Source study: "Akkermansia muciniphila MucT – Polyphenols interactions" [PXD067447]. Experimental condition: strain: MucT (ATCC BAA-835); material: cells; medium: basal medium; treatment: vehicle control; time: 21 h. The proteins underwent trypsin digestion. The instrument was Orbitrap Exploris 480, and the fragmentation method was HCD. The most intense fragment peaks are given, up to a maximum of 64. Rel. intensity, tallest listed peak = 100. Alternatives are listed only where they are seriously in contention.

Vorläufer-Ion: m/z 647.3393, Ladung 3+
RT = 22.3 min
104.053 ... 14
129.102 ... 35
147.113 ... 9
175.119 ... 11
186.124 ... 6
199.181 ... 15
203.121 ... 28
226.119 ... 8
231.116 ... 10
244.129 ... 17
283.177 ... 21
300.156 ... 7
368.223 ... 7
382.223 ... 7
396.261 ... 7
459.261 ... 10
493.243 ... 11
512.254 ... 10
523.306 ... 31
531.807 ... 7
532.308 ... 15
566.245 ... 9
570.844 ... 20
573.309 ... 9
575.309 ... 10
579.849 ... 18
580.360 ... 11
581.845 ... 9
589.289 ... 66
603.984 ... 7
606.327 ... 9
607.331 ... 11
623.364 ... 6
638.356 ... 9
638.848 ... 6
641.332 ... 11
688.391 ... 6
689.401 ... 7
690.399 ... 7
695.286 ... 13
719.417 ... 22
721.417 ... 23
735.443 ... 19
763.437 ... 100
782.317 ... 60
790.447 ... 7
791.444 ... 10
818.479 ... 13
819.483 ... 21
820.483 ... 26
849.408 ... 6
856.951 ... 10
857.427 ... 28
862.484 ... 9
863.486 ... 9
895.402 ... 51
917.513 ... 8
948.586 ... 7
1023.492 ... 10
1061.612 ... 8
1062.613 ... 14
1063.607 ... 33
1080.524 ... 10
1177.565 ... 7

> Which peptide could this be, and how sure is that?
LIWRGHPGKLSEEMMR
Confidence: confident, 99%

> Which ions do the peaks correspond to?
{"imm. M": 104.053, "y1": 175.119, "internal GK": 186.124, "a2": 199.181, "internal PGK": 283.177, "b6^2": 382.223, "internal PGKL": 396.261, "b8^2": 459.261, "y8^2": 512.254, "b9^2": 523.306, "y4": 566.245, "b10-18^2": 570.844, "b10^2": 579.849, "y10^2": 589.289, "b11^2": 623.364, "parent-18^3": 641.332, "y5": 695.286, "a6": 735.443, "b6": 763.437, "y6": 782.317, "y14^2": 857.427, "y7": 895.402, "b8": 917.513, "y8": 1023.492, "y9": 1080.524, "y10": 1177.565}
Probable second peptide in the scan: MVDKVILGTGMK, 2+, precursor 646.37. Ions: y1 147.113, b2 231.116, y5 493.243, b5 573.309, y6 606.327, y7 719.417, y8 818.479